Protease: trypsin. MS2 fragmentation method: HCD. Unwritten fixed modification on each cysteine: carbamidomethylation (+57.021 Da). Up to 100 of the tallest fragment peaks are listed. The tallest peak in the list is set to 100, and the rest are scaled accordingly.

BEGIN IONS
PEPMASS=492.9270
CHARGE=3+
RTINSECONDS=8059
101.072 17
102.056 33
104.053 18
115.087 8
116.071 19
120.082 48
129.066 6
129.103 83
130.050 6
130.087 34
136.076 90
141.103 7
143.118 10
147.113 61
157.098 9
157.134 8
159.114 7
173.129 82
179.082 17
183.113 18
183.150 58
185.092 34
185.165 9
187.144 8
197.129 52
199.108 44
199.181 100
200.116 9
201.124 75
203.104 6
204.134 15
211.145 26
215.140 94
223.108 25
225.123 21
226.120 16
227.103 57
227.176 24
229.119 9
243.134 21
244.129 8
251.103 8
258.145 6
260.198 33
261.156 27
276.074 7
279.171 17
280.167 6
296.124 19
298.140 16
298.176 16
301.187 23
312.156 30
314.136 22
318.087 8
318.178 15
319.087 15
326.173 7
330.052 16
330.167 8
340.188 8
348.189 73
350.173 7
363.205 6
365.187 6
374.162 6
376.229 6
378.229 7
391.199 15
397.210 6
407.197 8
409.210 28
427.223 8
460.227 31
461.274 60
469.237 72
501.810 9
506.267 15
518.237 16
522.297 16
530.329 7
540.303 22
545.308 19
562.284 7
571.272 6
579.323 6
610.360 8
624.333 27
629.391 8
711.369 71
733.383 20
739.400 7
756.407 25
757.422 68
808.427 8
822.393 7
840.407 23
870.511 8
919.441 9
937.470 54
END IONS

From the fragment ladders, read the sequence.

At charge 3+, a precursor m/z of 492.9270 gives a neutral mass of 1475.759 Da.

The y-ion series, read from the C-terminus, with a start of 19.018 (water plus a proton):
y1 147.113: +128.095 = K
y2 261.156: +114.043 = N
y3 348.189: +87.033 = S
y4 461.274: +113.085 = L/I
y5 624.333: +163.059 = Y
y6 711.369: +87.036 = S
y7 840.407: +129.038 = E
y8 937.470: +97.063 = P
The last y ion falls 539.30 short of MH+, which corresponds to a gap, left open

The b series goes from the N-terminus, and its starting value is a proton (1.007):
b2 243.134: +242.127 = a gap that could be E + L/I, or K + N
b3 330.167: +87.033 = S
b4 427.223: +97.056 = P
b5 540.303: +113.080 = L/I

What the steps support is [242.127]SPLPESYLSNK; they leave the rest open. L = Leu or Ile.

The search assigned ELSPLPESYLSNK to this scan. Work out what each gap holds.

242.127 = EL (calculated 242.127)
Calculated mass 1475.751 Da; observed 1475.759 Da.

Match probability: 0.99
Peaks accounted for: 102.06 -> a1; 129.10 -> y1-H2O; 130.09 -> y1-NH3; 136.08 -> imm(Y); 147.11 -> y1; 215.14 -> a2; 225.12 -> b2-H2O; 243.13 -> b2; 244.13 -> y2-NH3; 261.16 -> y2; 280.17 -> int(LSP-H2O); 296.12 -> int(PES-H2O); 298.18 -> int(LSP); 312.16 -> b3-H2O; 314.14 -> int(PES); 330.17 -> b3; 340.19 -> int(LPE); 348.19 -> y3; 409.21 -> b4-H2O; 427.22 -> b4; 460.23 -> y8-H2O^2+; 461.27 -> y4; 469.24 -> y8^2+; 522.30 -> b5-H2O; 540.30 -> b5; 624.33 -> y5; 711.37 -> y6; 822.39 -> y7-H2O; 840.41 -> y7; 919.44 -> y8-H2O; 937.47 -> y8